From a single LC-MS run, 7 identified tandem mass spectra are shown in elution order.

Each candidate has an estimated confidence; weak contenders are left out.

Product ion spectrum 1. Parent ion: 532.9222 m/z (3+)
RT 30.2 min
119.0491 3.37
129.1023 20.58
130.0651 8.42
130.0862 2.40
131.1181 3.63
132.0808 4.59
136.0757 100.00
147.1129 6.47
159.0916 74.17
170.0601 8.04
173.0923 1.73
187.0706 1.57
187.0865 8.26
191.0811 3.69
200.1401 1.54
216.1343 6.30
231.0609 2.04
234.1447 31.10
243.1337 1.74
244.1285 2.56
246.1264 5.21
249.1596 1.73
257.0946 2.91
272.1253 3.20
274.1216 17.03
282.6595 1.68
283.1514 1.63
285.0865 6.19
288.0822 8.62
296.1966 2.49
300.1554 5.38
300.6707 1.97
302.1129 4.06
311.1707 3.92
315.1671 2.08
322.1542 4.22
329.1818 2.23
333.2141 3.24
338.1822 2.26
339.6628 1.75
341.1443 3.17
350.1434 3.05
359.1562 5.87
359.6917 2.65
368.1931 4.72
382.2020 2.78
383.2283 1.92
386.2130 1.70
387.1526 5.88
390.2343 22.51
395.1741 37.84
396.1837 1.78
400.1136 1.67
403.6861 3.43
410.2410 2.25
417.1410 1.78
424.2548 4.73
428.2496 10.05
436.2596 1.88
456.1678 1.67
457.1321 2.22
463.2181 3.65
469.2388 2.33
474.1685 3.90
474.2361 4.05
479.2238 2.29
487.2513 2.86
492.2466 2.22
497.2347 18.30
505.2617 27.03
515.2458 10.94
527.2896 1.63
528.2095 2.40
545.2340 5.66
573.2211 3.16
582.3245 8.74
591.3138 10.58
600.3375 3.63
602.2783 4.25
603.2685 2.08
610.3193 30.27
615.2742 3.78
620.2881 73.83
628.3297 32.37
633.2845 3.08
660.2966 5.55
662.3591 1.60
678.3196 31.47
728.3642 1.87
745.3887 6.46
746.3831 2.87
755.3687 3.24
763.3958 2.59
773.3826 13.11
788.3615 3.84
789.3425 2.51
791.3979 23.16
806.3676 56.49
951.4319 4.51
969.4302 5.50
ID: EAKGELYWDDGVSK (prob. 0.99)
Precursor error: -1.2 ppm
Fragment matches:
- y1, 147.1129
- y2, 234.1447
- y3, 333.2141
- y4, 390.2343
- y5, 505.2617
- y6, 620.2881
- y7, 806.3676
- y7++, 403.6861
- y8, 969.4302
- b3, 329.1818
- b5, 515.2458
- b6, 628.3297
- b7, 791.3979
- y1-H2O, 129.1023
- y1-NH3, 130.0862
- y2-H2O, 216.1343
- y5-H2O, 487.2513
- y5-H2O++, 244.1285
- y6-H2O, 602.2783
- y7-H2O, 788.3615
- y7-NH3, 789.3425
- y7-NH3++, 395.1741
- b3-H2O, 311.1707
- b4-H2O, 368.1931
- b5-H2O, 497.2347
- b6-H2O, 610.3193
- b7-H2O, 773.3826
- a2, 173.0923
- a6, 600.3375
- a7, 763.3958
- internal GE, 187.0706
- internal AK, 200.1401
- internal DD, 231.0609
- internal EL, 243.1337
- internal DGV, 272.1253
- internal DDG, 288.0822
- internal GEL, 300.1554
- internal WD, 302.1129
- internal KGE, 315.1671
- internal DGVS, 359.1562
- internal DDGV, 387.1526
- internal WDD, 417.1410
- internal KGEL, 428.2496
- internal GELY, 463.2181
- imm Y, 136.0757
- imm W, 159.0916

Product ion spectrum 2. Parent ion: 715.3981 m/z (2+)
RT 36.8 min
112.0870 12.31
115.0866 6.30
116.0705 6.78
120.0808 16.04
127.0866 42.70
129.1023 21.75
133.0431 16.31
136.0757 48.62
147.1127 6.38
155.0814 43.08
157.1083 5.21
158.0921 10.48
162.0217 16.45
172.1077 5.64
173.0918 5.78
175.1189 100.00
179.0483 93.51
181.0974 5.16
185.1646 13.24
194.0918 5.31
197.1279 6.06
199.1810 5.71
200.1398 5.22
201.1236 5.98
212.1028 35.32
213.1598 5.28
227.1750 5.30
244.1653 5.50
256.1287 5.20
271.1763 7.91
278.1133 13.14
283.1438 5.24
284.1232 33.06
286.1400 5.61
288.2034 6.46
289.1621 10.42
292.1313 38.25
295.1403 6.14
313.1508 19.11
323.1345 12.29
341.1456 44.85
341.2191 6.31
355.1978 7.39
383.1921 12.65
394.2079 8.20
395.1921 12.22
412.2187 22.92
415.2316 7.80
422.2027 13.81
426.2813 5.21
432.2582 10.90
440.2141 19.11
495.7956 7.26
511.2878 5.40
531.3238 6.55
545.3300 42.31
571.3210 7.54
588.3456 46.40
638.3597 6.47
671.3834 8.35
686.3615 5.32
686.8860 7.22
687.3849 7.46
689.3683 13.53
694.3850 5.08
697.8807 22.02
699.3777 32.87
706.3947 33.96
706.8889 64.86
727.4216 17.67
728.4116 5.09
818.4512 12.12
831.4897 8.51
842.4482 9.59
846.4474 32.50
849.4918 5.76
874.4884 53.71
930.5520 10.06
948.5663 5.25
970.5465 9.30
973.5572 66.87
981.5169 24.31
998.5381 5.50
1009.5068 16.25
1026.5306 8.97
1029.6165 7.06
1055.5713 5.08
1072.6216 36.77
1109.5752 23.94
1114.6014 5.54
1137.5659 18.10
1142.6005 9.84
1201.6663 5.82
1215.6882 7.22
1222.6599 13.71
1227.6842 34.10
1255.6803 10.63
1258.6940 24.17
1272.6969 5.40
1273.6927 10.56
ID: GPGEVVFRGVGSLR (prob. 0.99)
Precursor error: -1.5 ppm
Fragment matches:
- y1, 175.1189
- y2, 288.2034
- y4, 432.2582
- y5, 531.3238
- y6, 588.3456
- y9++, 495.7956
- y10++, 545.3300
- y12++, 638.3597
- y13++, 686.8860
- b2, 155.0814
- b3, 212.1028
- b4, 341.1456
- b5, 440.2141
- b8, 842.4482
- b10, 998.5381
- b11, 1055.5713
- b12, 1142.6005
- b13, 1255.6803
- y1-H2O, 157.1083
- y1-NH3, 158.0921
- y2-NH3, 271.1763
- y4-NH3, 415.2316
- y6-NH3, 571.3210
- y7-NH3, 727.4216
- y8-NH3, 874.4884
- y9-NH3, 973.5572
- y10-NH3, 1072.6216
- y11-NH3, 1201.6663
- y12-NH3, 1258.6940
- b3-H2O, 194.0918
- b4-H2O, 323.1345
- b5-H2O, 422.2027
- b10-NH3, 981.5169
- a2, 127.0866
- a4, 313.1508
- a5, 412.2187
- a10, 970.5465
- a12, 1114.6014
- a13, 1227.6842
- prec-H2O++, 706.3947
- prec-NH3++, 706.8889
- internal SL, 201.1236
- internal PGE, 284.1232
- internal GEV, 286.1400
- internal PGEV, 383.1921
- imm R-NH3, 112.0870
- imm F, 120.0808
- y13++ isotope, 687.3849

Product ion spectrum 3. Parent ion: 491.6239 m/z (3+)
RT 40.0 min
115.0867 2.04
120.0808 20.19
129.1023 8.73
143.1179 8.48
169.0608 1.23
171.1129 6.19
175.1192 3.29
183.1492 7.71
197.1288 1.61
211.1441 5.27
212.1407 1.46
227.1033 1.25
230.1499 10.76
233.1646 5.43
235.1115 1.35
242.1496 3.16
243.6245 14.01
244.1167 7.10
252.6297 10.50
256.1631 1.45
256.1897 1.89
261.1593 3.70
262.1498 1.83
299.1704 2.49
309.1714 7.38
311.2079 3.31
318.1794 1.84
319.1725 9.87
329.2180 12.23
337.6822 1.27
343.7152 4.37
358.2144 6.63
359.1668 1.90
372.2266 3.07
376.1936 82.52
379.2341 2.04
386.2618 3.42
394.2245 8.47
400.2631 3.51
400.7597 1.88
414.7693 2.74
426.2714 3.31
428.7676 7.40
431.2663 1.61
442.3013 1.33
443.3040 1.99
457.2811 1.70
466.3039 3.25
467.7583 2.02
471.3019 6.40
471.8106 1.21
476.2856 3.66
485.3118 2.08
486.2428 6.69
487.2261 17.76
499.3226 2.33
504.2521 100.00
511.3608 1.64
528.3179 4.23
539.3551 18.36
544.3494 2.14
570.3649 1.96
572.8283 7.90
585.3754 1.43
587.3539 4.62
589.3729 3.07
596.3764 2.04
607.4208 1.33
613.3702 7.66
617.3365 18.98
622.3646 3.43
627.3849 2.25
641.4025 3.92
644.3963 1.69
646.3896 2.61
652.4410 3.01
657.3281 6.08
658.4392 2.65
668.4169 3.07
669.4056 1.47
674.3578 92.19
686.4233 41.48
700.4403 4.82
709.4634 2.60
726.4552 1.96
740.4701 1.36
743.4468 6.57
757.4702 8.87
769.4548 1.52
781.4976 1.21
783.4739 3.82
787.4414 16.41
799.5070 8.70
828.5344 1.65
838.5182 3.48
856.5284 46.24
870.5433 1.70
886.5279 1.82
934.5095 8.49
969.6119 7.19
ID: TKVPIFLGIQGGSR (prob. 0.99)
Precursor error: -0.8 ppm
Fragment matches:
- y1, 175.1192
- y2, 262.1498
- y3, 319.1725
- y4, 376.1936
- y5, 504.2521
- y5++, 252.6297
- y6, 617.3365
- y6++, 309.1714
- y7, 674.3578
- y7++, 337.6822
- y8, 787.4414
- y8++, 394.2245
- y9, 934.5095
- y9++, 467.7583
- y11++, 572.8283
- y12++, 622.3646
- b2, 230.1499
- b3, 329.2180
- b4, 426.2714
- b5, 539.3551
- b6, 686.4233
- b6++, 343.7152
- b7, 799.5070
- b8, 856.5284
- b8++, 428.7676
- b9, 969.6119
- b9++, 485.3118
- y4-NH3, 359.1668
- y5-H2O, 486.2428
- y5-NH3, 487.2261
- y5-H2O++, 243.6245
- y5-NH3++, 244.1167
- y7-NH3, 657.3281
- b2-H2O, 212.1407
- b3-H2O, 311.2079
- b6-H2O, 668.4169
- b7-H2O, 781.4976
- b8-H2O, 838.5182
- a5, 511.3608
- a8, 828.5344
- internal LG-CO, 143.1179
- internal LG, 171.1129
- internal PI-CO, 183.1492
- internal VP, 197.1288
- internal PI, 211.1441
- internal IF-CO, 233.1646
- internal IQ, 242.1496
- internal IF, 261.1593
- internal GIQ, 299.1704
- internal FLG, 318.1794
- internal PIF, 358.2144
- internal IFLG, 431.2663
- internal VPIF, 457.2811
- internal PIFLG, 528.3179
- internal PIFLGI, 641.4025
- imm F, 120.0808

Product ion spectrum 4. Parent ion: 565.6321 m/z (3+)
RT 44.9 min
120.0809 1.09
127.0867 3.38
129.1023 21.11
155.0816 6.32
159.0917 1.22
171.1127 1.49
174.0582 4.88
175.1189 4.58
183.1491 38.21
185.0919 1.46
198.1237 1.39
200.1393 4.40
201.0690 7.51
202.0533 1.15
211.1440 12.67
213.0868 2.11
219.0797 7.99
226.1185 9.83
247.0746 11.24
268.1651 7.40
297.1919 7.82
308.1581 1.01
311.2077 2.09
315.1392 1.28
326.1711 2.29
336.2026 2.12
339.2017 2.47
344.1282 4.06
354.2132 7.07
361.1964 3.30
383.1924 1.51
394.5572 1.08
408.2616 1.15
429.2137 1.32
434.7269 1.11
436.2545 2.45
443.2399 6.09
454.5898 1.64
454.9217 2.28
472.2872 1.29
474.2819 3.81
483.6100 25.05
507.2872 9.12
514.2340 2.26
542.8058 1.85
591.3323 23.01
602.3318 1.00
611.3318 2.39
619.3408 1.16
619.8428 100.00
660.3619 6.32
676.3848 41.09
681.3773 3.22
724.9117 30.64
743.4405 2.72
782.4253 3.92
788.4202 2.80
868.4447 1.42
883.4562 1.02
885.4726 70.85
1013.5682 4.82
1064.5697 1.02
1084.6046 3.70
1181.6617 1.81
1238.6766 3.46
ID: MDPLGPAKPQWLWR (prob. 0.99)
Precursor error: -1.1 ppm
Fragment matches:
- y1, 175.1189
- y2, 361.1964
- y3, 474.2819
- y4, 660.3619
- y5, 788.4202
- y6, 885.4726
- y6++, 443.2399
- y7, 1013.5682
- y7++, 507.2872
- y8, 1084.6046
- y8++, 542.8058
- y9, 1181.6617
- y9++, 591.3323
- y10, 1238.6766
- y10++, 619.8428
- y11++, 676.3848
- y12++, 724.9117
- y12+++, 483.6100
- y13++, 782.4253
- b2, 247.0746
- b3, 344.1282
- b5, 514.2340
- y6-NH3, 868.4447
- y6-NH3++, 434.7269
- y10-NH3++, 611.3318
- a2, 219.0797
- internal GP-CO, 127.0867
- internal GP, 155.0816
- internal LG, 171.1127
- internal PL-CO, 183.1491
- internal DP-CO, 185.0919
- internal PQ-CO, 198.1237
- internal AK, 200.1393
- internal PL, 211.1440
- internal DP, 213.0868
- internal PQ, 226.1185
- internal PLG, 268.1651
- internal PAK, 297.1919
- internal DPL, 326.1711
- internal LGPA, 339.2017
- internal KPQ, 354.2132
- internal DPLG, 383.1924
- internal PLGPA, 436.2545
- imm W, 159.0917

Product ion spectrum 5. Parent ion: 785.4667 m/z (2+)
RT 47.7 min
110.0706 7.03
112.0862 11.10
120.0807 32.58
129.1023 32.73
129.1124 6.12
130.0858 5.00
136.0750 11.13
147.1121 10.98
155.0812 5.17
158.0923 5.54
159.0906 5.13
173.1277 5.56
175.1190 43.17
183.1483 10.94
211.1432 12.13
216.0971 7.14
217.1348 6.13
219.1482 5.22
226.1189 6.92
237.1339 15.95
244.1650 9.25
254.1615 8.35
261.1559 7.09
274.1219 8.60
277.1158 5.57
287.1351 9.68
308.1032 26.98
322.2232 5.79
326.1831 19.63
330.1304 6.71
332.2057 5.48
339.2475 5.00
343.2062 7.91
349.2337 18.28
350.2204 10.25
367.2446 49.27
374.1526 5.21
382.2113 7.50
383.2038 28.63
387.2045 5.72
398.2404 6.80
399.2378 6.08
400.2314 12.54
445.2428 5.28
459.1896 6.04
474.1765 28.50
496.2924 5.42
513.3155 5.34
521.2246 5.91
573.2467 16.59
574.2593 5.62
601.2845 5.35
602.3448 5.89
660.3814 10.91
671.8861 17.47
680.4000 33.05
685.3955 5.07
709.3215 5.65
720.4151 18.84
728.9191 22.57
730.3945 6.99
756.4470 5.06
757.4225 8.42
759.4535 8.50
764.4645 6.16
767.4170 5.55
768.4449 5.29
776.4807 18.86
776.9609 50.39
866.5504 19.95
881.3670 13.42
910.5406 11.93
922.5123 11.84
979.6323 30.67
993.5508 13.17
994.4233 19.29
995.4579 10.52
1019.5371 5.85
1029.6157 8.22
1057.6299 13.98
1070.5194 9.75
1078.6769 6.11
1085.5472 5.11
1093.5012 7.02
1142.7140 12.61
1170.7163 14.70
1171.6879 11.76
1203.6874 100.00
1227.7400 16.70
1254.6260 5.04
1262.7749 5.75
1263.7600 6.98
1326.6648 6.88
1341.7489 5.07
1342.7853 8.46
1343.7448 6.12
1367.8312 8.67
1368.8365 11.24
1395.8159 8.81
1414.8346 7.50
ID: IPRPLAYVFLGPAR (prob. 0.99)
Precursor error: -0.2 ppm
Fragment matches:
- y1, 175.1190
- y3, 343.2062
- y4, 400.2314
- y5, 513.3155
- y6, 660.3814
- y7, 759.4535
- y8, 922.5123
- y9, 993.5508
- y11, 1203.6874
- y11++, 602.3448
- y12++, 680.4000
- y13++, 728.9191
- b2, 211.1432
- b3, 367.2446
- b8, 910.5406
- b9, 1057.6299
- b10, 1170.7163
- b11, 1227.7400
- b13, 1395.8159
- y1-NH3, 158.0923
- y3-NH3, 326.1831
- y4-NH3, 383.2038
- y5-NH3, 496.2924
- y12-NH3, 1342.7853
- y12-NH3++, 671.8861
- y13-NH3++, 720.4151
- b3-H2O, 349.2337
- b3-NH3, 350.2204
- a2, 183.1483
- a3, 339.2475
- a10, 1142.7140
- prec-NH3++, 776.9609
- internal GP, 155.0812
- internal GPA, 226.1189
- internal PR, 254.1615
- internal PLAY, 445.2428
- imm R-NH3, 112.0862
- imm F, 120.0807
- imm R, 129.1124
- imm Y, 136.0750

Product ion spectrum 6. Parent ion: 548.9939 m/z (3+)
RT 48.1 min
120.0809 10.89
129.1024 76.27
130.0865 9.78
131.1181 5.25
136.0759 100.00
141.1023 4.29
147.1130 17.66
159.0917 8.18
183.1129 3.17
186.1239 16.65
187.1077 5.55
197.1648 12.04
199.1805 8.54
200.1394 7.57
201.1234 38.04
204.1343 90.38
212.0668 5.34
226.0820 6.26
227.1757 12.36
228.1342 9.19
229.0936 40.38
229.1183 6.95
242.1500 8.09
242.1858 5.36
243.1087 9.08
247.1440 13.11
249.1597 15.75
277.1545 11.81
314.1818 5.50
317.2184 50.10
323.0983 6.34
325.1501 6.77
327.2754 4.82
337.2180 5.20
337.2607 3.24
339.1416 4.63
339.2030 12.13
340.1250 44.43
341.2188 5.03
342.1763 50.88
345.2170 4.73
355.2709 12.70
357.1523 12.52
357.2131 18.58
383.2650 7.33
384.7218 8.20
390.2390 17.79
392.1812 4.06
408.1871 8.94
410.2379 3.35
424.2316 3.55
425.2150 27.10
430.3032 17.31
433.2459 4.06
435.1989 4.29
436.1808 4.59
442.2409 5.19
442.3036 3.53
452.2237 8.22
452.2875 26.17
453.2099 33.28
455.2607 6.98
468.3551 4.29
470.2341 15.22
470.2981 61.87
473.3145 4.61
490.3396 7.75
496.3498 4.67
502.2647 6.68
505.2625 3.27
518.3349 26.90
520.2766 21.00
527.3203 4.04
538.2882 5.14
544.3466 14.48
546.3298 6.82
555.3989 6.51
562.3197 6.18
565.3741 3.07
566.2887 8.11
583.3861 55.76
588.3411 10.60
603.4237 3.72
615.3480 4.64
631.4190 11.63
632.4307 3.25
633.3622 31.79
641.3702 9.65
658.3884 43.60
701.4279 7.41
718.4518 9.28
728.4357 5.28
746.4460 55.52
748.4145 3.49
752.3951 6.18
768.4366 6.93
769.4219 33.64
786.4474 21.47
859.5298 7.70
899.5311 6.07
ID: DLKILYLQNNLIGK (prob. 0.99)
Precursor error: -0.7 ppm
Fragment matches:
- y1, 147.1130
- y2, 204.1343
- y3, 317.2184
- y4, 430.3032
- y5, 544.3466
- y6, 658.3884
- y7, 786.4474
- y8, 899.5311
- y10++, 588.3411
- b2, 229.1183
- b3, 357.2131
- b4, 470.2981
- b5, 583.3861
- b6, 746.4460
- b7, 859.5298
- y1-H2O, 129.1024
- y1-NH3, 130.0865
- y2-H2O, 186.1239
- y2-NH3, 187.1077
- y5-NH3, 527.3203
- y7-NH3, 769.4219
- b3-H2O, 339.2030
- b4-H2O, 452.2875
- b5-H2O, 565.3741
- b6-H2O, 728.4357
- a2, 201.1234
- a4, 442.3036
- a6, 718.4518
- internal IL-CO, 199.1805
- internal NL-CO, 200.1394
- internal IL, 227.1757
- internal NL, 228.1342
- internal NN, 229.0936
- internal LQ, 242.1500
- internal LK, 242.1858
- internal QN, 243.1087
- internal LY-CO, 249.1597
- internal LY, 277.1545
- internal NLI, 341.2188
- internal NNL, 342.1763
- internal LKI, 355.2709
- internal QNN, 357.1523
- internal ILY, 390.2390
- internal NNLI, 455.2607
- internal LKIL, 468.3551
- internal LQNN, 470.2341
- internal KILY, 518.3349
- imm Y, 136.0759

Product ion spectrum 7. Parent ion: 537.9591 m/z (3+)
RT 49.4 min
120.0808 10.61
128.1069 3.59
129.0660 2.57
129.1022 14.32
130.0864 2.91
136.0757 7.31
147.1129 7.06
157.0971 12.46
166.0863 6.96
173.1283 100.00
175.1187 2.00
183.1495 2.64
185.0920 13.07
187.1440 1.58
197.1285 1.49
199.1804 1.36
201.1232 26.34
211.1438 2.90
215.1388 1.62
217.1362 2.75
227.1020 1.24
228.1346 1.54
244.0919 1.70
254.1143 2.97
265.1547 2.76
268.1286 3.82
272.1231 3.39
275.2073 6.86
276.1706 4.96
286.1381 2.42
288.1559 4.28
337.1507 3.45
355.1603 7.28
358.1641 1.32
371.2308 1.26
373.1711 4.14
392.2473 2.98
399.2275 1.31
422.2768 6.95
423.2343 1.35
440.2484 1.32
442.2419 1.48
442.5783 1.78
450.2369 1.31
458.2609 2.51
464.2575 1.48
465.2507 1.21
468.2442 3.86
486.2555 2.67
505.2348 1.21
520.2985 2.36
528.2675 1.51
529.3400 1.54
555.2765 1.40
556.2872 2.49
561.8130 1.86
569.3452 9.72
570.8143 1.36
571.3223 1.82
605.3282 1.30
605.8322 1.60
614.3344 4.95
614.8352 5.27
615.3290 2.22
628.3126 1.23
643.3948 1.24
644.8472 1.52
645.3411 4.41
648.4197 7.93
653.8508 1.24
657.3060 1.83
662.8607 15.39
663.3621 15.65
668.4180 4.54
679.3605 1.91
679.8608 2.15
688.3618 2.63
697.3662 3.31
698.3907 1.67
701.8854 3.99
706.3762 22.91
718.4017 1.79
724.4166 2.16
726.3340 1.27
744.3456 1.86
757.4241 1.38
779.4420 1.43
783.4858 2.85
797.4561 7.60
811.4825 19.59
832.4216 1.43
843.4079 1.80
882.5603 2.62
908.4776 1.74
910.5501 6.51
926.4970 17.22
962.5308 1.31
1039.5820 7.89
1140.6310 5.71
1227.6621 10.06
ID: SISPSTIEEVFFKK (prob. 0.99)
Precursor error: -0.1 ppm
Fragment matches:
- y1, 147.1129
- y2, 275.2073
- y3, 422.2768
- y4, 569.3452
- y5, 668.4180
- y6, 797.4561
- y6++, 399.2275
- y7, 926.4970
- y8, 1039.5820
- y8++, 520.2985
- y9, 1140.6310
- y9++, 570.8143
- y10, 1227.6621
- y10++, 614.3344
- y11++, 662.8607
- y11+++, 442.2419
- y12++, 706.3762
- b2, 201.1232
- b3, 288.1559
- y1-H2O, 129.1022
- y1-NH3, 130.0864
- y6-H2O, 779.4420
- y9-H2O++, 561.8130
- y10-H2O++, 605.3282
- y11-H2O++, 653.8508
- y12-H2O++, 697.3662
- b6-H2O, 555.2765
- a2, 173.1283
- internal SP-CO, 157.0971
- internal SP, 185.0920
- internal TI-CO, 187.1440
- internal TI-H2O, 197.1285
- internal TI, 215.1388
- internal SPS-H2O, 254.1143
- internal PST-H2O, 268.1286
- internal SPS, 272.1231
- internal FK, 276.1706
- internal PST, 286.1381
- internal SPST, 373.1711
- internal PSTIE, 528.2675
- internal PSTIEE, 657.3060
- imm F, 120.0808
- y11+++ isotope, 442.5783
- y10-H2O++ isotope, 605.8322
- y10++ isotope, 614.8352
- y11++ isotope, 663.3621

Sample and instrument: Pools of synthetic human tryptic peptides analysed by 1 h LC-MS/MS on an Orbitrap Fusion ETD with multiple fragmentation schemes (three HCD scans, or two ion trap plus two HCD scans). Sample conditions: run type: standard. For these spectra the fragmentation method was HCD. Source: synthetic peptides.